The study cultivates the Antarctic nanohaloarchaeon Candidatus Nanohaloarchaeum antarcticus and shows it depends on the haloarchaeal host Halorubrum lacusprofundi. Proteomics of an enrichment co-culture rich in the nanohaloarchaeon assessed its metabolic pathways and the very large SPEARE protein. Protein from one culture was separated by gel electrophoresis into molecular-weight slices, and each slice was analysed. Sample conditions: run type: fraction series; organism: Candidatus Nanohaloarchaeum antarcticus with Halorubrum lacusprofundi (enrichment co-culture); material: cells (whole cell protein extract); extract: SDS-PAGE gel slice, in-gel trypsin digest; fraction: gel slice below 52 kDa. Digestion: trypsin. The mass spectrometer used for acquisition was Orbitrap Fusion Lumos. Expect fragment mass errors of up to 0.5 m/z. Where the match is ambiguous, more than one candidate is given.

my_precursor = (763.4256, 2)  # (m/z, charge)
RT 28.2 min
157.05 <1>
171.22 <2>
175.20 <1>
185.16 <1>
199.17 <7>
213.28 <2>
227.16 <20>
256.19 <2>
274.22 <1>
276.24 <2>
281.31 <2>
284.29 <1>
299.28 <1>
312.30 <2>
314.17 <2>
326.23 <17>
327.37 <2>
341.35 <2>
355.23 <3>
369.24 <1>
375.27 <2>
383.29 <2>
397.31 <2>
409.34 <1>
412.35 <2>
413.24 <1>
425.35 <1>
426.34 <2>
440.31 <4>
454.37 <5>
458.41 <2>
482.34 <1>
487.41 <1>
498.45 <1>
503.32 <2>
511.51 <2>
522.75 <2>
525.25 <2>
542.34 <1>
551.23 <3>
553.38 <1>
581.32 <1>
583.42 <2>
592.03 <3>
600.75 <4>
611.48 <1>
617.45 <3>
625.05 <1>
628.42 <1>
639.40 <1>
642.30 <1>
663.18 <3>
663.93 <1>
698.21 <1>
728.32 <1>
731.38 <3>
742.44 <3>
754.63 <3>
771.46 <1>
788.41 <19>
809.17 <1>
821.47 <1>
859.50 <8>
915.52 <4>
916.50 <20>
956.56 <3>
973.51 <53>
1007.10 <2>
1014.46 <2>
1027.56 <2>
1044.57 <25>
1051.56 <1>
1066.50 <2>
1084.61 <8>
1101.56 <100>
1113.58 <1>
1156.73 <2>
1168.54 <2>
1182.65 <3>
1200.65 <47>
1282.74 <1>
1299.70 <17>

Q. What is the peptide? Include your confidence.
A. {"ILVVGAGGAGNNQVTR": "strong"}

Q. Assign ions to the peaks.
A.
276.24 → y(2)
617.45 → y(5)
731.38 → y(6)
788.41 → y(7)
859.50 → y(8)
916.50 → y(9)
973.51 → y(10)
1044.57 → y(11)
1101.56 → y(12)
551.23 → y(12)^2
1200.65 → y(13)
600.75 → y(13)^2
1299.70 → y(14)
227.16 → b(2)
326.23 → b(3)
956.56 → y(10)-17
1027.56 → y(11)-17
1084.61 → y(12)-17
1182.65 → y(13)-18
199.17 → a(2)
454.37 → a(5)
525.25 → a(6)
754.63 → precursor-18^2